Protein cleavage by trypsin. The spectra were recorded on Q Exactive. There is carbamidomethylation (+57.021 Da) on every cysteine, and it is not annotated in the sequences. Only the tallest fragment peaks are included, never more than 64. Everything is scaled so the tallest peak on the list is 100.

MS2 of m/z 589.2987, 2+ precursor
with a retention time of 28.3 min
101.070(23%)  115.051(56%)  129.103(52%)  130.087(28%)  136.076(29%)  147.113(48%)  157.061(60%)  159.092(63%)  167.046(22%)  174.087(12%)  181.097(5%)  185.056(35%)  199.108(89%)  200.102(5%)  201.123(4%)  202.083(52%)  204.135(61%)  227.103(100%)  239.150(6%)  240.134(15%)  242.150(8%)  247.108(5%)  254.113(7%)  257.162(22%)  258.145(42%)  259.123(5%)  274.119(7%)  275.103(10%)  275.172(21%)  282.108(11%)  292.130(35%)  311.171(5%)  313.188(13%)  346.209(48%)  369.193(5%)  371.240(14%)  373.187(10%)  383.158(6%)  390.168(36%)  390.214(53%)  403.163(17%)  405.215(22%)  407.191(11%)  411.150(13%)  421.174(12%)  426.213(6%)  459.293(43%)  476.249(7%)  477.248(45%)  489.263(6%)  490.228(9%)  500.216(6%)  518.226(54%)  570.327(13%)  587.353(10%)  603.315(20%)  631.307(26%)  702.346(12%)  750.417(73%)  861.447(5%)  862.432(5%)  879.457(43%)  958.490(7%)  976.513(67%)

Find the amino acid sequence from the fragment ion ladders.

The precursor's neutral mass is 1176.583 Da, given m/z 589.2987 and charge 2+.

Beginning at water plus a proton (19.018), read the y ions from the C-terminus:
y1 147.113: +128.095 = K
y2 275.172: +128.059 = Q
y3 346.209: +71.037 = A
y4 459.293: +113.084 = L/I
y5 587.353: +128.060 = Q
y6 750.417: +163.064 = Y
y7 879.457: +129.040 = E
y8 976.513: +97.056 = P
The last y ion falls 201.08 short of MH+, which corresponds to a gap (could be N + S, in either order)

Combined: <gap 201.08>PEYQLAQK. These steps give only the mass of each gap. L stands for leucine or isoleucine, which have the same mass.

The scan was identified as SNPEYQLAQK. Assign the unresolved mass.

Gap 201.08 -> SN (201.075)
The peptide's calculated mass is 1176.578 Da.

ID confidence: 99%
Annotation: [(101.070, "immonium Q"), (129.103, "y1-H2O"), (130.087, "y1-NH3"), (136.076, "immonium Y"), (147.113, "y1"), (174.087, "a2"), (185.056, "b2-NH3"), (202.083, "b2"), (257.162, "y2-H2O"), (258.145, "y2-NH3"), (275.172, "y2"), (282.108, "b3-NH3"), (313.188, "internal QLA"), (346.209, "y3"), (390.168, "internal PEY"), (403.163, "internal EYQ-H2O"), (405.215, "internal YQL"), (411.150, "b4-NH3"), (421.174, "internal EYQ"), (459.293, "y4"), (476.249, "internal YQLA"), (518.226, "internal PEYQ"), (570.327, "y5-NH3"), (587.353, "y5"), (631.307, "internal PEYQL"), (702.346, "internal PEYQLA"), (750.417, "y6"), (861.447, "y7-H2O"), (862.432, "y7-NH3"), (879.457, "y7"), (976.513, "y8")]